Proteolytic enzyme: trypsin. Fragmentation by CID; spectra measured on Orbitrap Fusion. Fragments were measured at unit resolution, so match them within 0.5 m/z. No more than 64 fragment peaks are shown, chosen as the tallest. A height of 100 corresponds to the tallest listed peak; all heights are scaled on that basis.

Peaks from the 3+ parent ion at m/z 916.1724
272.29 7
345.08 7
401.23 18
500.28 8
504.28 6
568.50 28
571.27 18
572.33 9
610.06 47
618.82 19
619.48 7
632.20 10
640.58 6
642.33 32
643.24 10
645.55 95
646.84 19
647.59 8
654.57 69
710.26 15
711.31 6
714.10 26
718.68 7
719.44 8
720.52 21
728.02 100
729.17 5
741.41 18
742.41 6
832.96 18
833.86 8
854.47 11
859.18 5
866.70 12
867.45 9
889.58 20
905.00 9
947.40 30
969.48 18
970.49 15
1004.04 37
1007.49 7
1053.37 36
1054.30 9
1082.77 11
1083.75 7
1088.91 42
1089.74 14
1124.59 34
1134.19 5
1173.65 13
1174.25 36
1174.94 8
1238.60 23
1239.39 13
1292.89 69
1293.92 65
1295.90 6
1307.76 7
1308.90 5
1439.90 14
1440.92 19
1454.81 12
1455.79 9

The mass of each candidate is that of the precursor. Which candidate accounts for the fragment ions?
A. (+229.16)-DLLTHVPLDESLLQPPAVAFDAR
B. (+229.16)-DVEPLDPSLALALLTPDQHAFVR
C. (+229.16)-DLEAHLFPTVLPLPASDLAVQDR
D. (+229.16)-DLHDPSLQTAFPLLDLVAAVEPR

D - (+229.16)-DLHDPSLQTAFPLLDLVAAVEPR.

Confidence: confident
Peak labels:
- 272.29: y2
- 345.08: b1
- 401.23: y3
- 500.28: y4
- 504.28: b7(2+)
- 568.50: b8(2+)
- 571.27: y5
- 572.33: y5 iso1
- 618.82: b9(2+)
- 642.33: y6
- 643.24: y6 iso1
- 646.84: y12(2+)
- 654.57: b10(2+)
- 710.26: b4
- 711.31: b4 iso1
- 720.52: y13(2+)
- 728.02: b11(2+)
- 741.41: y7
- 742.41: y7 iso1
- 832.96: b13(2+)
- 854.47: y8
- 889.58: b14(2+)
- 947.40: b15(2+)
- 969.48: y9
- 1004.04: b16(2+)
- 1007.49: b7
- 1053.37: b17(2+)
- 1082.77: y10
- 1083.75: y10 iso1
- 1088.91: b18(2+)
- 1124.59: b19(2+)
- 1173.65: b20(2+)
- 1238.60: b21(2+)
- 1292.89: y12
- 1293.92: y12 iso1
- 1307.76: b10
- 1308.90: b10 iso1
- 1439.90: y13
- 1454.81: b11
- 1455.79: b11 iso1